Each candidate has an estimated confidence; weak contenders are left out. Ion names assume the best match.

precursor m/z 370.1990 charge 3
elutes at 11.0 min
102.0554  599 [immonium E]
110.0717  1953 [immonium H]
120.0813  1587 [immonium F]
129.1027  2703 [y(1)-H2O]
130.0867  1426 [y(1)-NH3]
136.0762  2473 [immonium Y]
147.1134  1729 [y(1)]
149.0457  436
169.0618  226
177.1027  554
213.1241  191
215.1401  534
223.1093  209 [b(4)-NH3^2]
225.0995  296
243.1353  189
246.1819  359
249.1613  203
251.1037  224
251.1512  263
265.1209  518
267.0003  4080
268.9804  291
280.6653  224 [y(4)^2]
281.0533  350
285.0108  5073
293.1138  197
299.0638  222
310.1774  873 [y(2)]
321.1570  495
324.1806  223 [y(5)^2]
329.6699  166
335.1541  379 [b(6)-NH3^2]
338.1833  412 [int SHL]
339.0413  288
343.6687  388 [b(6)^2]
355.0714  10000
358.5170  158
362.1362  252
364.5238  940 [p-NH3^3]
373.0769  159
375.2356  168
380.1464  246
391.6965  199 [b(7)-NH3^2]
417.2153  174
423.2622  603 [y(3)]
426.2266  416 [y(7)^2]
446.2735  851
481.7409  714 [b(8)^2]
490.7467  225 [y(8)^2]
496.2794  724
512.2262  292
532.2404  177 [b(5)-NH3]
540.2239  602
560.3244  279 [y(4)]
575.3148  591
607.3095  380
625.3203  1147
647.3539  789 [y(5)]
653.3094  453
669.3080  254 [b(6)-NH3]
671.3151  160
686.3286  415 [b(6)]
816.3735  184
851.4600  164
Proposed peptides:
#1 KEGFSHLYK	firm, 99%
Calculated monoisotopic mass: 1107.5713 Da
Intensity explained: 39%
Bond coverage: 7 of 8
Protein's organism: Saccharomyces cerevisiae
Measured neutral mass: 1107.575 Da
Order not shown by the fragments: G3-F4

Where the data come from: Organism(s): Saccharomyces cerevisiae. Experimental condition: material: mitochondria; genotype: wild type; method: Orbitrap Exploris 480, DDA positive mode. Proteolysis was carried out with trypsin. Fragmentation: HCD.